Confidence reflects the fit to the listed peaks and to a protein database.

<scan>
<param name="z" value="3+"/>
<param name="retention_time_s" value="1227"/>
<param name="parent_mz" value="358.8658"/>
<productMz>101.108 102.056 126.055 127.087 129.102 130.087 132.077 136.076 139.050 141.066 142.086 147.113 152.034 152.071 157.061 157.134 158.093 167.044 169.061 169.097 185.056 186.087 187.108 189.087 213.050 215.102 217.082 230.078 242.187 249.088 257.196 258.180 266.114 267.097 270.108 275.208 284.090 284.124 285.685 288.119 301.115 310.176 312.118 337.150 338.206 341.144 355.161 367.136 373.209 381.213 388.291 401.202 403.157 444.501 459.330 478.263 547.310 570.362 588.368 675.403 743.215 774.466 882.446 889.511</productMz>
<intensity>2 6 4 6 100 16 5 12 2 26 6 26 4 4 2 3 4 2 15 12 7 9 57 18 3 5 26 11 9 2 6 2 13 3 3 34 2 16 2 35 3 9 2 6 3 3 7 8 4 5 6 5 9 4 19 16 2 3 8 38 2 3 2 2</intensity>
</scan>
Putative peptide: ANDVSEAIKK - 0.99
Precursor mass error: +3.6 ppm | Bonds covered: 8 of 9 | Neutral mass: 1073.576 Da
Fragment annotation: 129.102 y1-H2O; 675.403 y6; 288.119 internal-SEA; 275.208 y2; 147.113 y1; 459.330 y4; 130.087 y1-NH3; 169.061 b2-NH3; 186.087 b2; 588.368 y5; 388.291 y3; 102.056 imm(E); 257.196 y2-H2O; 401.202 internal-SEAI; 158.093 a2; 774.466 y7; 270.108 internal-SEA-H2O; 570.362 y5-H2O; 301.115 b3; 338.206 y6 2+; 284.090 b3-NH3; 101.108 imm(K); 285.685 y5-H2O 2+; 258.180 y2-NH3

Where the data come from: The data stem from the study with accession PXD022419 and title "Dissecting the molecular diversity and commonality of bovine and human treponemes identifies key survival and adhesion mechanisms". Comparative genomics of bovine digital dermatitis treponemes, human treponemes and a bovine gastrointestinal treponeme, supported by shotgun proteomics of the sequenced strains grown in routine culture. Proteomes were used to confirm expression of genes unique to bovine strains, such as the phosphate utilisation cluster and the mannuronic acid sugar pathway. Recorded for this sample: material: cell pellet. The enzyme used for digestion was trypsin. Spectra were acquired on Q Exactive.